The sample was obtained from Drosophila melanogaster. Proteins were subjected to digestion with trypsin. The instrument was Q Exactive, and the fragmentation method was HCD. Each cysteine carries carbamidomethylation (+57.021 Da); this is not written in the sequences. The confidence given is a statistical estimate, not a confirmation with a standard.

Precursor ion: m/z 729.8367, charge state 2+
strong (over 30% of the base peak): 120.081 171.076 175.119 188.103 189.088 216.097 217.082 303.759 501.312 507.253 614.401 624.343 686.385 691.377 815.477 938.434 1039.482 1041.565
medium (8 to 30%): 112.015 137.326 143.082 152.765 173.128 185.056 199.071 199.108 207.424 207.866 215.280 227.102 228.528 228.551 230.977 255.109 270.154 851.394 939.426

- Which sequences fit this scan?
  NTGFTSCALSTSGR
Match confidence: 99%
Runners-up: -

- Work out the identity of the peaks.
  {"imm F": 120.081, "y1": 175.119, "a2": 188.103, "b2-NH3": 199.071, "b2": 216.097, "b3-H2O": 255.109, "y5": 507.253, "y7": 691.377, "y8": 851.394, "y9": 938.434, "y10": 1039.482}

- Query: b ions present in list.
  b2.